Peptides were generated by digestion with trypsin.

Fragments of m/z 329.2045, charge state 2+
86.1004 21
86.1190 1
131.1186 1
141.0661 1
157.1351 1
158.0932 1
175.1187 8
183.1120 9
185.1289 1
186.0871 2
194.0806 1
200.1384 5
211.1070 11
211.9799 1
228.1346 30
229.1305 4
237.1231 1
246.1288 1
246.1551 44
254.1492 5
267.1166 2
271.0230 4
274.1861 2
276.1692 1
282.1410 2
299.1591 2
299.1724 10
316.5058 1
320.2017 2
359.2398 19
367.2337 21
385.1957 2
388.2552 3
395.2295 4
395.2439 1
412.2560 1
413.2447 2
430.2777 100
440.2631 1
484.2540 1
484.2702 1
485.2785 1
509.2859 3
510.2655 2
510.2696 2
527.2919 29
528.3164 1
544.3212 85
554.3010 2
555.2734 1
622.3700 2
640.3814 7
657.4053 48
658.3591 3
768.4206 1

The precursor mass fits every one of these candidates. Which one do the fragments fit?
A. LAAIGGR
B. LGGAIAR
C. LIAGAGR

LGGAIAR, choice B. Matched ions (b and y): 3 for A, 8 for B and 2 for C.

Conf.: confident, 98%
Peaks accounted for: y4 at 430.2777, y6 at 544.3212, precursor at 657.4053, y2 at 246.1551, b3 at 228.1346, y6-NH3 at 527.2919, y3 at 359.2398, b4 at 299.1724, y1 at 175.1187, a3 at 200.1384, y2-NH3 at 229.1305, precursor-H2O²⁺ at 320.2017, GGA internal at 186.0871, AI internal at 185.1289, y1-NH3 at 158.0932, AI-CO internal at 157.1351, b5 at 412.2560